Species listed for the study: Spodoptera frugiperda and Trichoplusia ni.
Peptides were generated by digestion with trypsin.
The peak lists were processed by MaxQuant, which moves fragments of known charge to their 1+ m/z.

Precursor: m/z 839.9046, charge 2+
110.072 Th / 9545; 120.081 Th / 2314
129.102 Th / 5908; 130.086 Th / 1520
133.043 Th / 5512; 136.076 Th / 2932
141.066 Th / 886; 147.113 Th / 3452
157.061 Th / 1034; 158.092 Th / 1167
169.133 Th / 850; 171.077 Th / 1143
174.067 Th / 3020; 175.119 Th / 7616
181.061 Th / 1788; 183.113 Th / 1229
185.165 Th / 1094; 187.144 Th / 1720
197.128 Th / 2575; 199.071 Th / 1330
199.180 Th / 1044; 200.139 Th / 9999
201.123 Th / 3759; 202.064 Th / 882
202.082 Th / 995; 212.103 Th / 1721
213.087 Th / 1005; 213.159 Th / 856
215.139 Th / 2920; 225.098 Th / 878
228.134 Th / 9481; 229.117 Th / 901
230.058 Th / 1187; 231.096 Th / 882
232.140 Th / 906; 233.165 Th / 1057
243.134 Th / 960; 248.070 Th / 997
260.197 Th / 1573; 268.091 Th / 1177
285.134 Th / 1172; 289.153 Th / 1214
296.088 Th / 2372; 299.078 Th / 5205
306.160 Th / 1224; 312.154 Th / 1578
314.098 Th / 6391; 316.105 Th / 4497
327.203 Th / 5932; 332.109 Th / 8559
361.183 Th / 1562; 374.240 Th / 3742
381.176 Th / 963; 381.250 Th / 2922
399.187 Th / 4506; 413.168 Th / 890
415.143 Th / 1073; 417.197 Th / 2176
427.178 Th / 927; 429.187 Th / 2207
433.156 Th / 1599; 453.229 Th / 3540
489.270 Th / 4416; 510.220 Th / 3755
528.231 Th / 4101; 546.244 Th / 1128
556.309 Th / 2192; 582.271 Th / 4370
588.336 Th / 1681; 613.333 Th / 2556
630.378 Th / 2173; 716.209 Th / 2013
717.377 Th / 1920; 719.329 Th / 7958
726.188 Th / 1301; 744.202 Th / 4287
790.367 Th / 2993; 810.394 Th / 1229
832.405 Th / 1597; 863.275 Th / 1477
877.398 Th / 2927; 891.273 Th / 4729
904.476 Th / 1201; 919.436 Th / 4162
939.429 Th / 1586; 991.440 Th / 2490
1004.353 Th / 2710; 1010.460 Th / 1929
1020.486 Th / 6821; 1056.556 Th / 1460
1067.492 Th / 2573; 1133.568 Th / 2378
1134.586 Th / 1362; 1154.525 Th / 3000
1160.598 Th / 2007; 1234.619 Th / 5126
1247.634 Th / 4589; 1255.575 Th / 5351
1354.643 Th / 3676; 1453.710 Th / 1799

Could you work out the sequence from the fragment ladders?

The precursor at m/z 839.9046, charge 2+, has a neutral mass of 1677.795 Da.

y series from the C-terminal end, starting value H2O + H+ (19.018):
y1 147.113: +128.095 = K
y2 260.197: +113.084 = L/I
y3 374.240: +114.043 = N
y4 489.270: +115.030 = D
y5 588.336: +99.066 = V
y6 717.377: +129.041 = E
y7 832.405: +115.028 = D
y8 919.436: +87.031 = S
y9 1020.486: +101.050 = T
y10 1133.568: +113.082 = L/I
y11 1234.619: +101.051 = T
Whole peptide (MH+) minus the last y ion: 444.18 = a stretch of undetermined residues

b ions: N-terminus first, starting mass one proton (1.007):
b? 332.109: +331.102 = a stretch of undetermined residues
b? 546.244: +214.135 = a gap that fits L/I + T (order open)

b 332.109 plus y 1234.619 differs from the neutral mass plus two protons by 113.08 = L/I

From these steps alone: <331.102>LTLTSDEVDNLK. L stands for leucine or isoleucine, which have the same mass.

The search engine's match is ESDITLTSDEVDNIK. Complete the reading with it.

331.102: ESD, 331.102 by calculation
Calculated mass 1677.794 Da; observed 1677.795 Da.

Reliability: 99%
Peak labels: y1-H2O (129.102), y1-NH3 (130.086), y1 (147.113), b2-H2O (199.071), y2 (260.197), b3-H2O (314.098), b3 (332.109), y3 (374.240), internal-SDIT (417.197), b4-H2O (427.178), internal-TSDE (433.156), y4 (489.270), b5-H2O (528.231), b5 (546.244), y5 (588.336), y6 (717.377), y7 (832.405), y8 (919.436), y9 (1020.486), y10 (1133.568), y11 (1234.619)